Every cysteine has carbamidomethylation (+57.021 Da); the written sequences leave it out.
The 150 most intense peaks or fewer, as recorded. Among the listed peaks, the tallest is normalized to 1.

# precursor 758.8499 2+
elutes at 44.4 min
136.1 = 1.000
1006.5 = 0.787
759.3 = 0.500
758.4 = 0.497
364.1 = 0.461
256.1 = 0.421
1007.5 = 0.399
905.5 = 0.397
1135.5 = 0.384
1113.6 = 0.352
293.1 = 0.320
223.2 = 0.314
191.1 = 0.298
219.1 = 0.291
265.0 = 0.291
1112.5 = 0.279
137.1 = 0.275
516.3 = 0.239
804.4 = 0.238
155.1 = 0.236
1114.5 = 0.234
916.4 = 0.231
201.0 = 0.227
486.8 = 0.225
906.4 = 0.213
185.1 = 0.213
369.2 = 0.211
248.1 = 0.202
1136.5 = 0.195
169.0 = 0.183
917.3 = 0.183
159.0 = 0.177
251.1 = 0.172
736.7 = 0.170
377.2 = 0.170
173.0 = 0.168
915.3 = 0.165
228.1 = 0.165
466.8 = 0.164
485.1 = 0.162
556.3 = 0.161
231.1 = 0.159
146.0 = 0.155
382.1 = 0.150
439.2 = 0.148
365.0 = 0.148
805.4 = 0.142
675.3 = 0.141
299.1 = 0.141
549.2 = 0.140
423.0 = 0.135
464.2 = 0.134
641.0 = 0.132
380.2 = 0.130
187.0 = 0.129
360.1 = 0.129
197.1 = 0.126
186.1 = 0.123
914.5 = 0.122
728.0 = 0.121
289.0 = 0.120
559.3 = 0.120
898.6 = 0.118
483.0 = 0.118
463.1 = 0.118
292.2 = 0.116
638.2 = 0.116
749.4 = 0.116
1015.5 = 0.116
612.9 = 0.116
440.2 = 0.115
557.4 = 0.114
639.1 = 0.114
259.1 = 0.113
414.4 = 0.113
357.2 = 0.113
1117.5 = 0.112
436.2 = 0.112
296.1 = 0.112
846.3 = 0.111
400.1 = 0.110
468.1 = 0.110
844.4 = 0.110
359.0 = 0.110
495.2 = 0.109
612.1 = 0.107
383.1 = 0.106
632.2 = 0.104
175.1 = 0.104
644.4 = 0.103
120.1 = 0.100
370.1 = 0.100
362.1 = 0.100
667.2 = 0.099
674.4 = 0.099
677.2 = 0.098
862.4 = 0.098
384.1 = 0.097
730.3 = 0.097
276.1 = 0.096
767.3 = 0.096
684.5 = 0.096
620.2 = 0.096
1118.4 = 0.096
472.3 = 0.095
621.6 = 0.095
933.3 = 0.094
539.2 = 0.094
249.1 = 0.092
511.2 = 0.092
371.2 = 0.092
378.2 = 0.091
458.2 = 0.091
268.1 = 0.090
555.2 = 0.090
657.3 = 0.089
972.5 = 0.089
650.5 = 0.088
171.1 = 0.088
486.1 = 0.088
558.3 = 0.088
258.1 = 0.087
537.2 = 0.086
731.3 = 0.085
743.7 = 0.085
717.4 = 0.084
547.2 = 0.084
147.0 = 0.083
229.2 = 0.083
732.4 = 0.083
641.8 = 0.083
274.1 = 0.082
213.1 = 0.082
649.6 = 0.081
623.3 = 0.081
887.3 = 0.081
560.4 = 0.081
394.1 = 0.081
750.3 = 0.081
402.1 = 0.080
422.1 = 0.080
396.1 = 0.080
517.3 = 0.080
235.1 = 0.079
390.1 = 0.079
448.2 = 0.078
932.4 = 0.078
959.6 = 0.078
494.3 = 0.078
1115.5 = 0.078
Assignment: MSYETTCQFLTK(+8.01)
Estimated confidence: very strong
Also possible: n/a
Error: +1.5 ppm
Bonds covered: 10 of 11
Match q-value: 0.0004
Protein match: DNA-directed RNA polymerase I subunit RPA190 (RPA190, P10964)
Position in protein: 1613-1624
Organism: Saccharomyces cerevisiae
Observed mass: 1515.685 Da
Residues whose order the peaks leave open: M1-S2
Peaks accounted for:
mz,ion
136.1,Imm-Y
1006.5,y8
364.1,b3-H2O
256.1,y2
1007.5,y8 iso1
905.5,y7
1135.5,y9
191.1,a2
219.1,b2
516.3,y4
804.4,y6
155.1,y1
201.0,b2-H2O
906.4,y7 iso1
369.2,y3
1136.5,y9 iso1
382.1,b3
365.0,b3-H2O iso1
805.4,y6 iso1
612.1,b5
644.4,y5
120.1,Imm-F
511.2,b4
517.3,y4 iso1

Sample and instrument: Derived from Saccharomyces cerevisiae. Experimental condition: material: chromatin fraction. Digestion of the proteins employed trypsin. Instrument = Orbitrap Fusion; fragmentation = HCD. MS2 resolution: low (0.5 m/z tolerance).